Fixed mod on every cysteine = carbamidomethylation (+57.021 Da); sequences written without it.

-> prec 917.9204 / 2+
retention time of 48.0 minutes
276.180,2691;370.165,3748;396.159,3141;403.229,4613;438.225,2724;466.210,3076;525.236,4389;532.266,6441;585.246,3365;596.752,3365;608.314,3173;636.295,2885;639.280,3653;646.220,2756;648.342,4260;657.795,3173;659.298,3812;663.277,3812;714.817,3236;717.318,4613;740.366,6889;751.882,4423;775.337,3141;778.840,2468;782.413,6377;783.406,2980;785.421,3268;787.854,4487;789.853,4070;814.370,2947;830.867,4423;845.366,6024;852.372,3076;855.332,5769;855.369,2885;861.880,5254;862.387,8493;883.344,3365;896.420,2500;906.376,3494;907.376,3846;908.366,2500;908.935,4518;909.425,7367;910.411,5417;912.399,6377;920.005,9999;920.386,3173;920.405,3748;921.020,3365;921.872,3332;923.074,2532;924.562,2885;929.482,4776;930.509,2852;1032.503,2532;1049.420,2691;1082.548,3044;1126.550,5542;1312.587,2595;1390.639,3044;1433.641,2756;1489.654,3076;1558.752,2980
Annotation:
| m/z | ion |
|---|---|
| 403.23 | y4+ |
| 532.27 | y5+ |
| 782.41 | y7+ |
| 929.48 | y8+ |
| 787.85 | y13++ |
| 775.34 | b6+ |
| 906.38 | b7+ |
| 1489.65 | b12+ |
| 909.43 | precursor-NH3++ |
| 907.38 | b7+ M+1 |
What it could be:
#1 IFFDDHMFHIEGAQK | 0.80
#2 LFFDDHMFHIEGAQK | 0.20

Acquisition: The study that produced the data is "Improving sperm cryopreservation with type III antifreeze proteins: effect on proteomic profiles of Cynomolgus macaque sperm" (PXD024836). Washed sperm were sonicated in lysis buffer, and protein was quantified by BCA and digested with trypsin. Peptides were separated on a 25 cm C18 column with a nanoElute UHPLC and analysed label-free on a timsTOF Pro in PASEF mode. Protease for the digest: trypsin. Run on timsTOF Pro.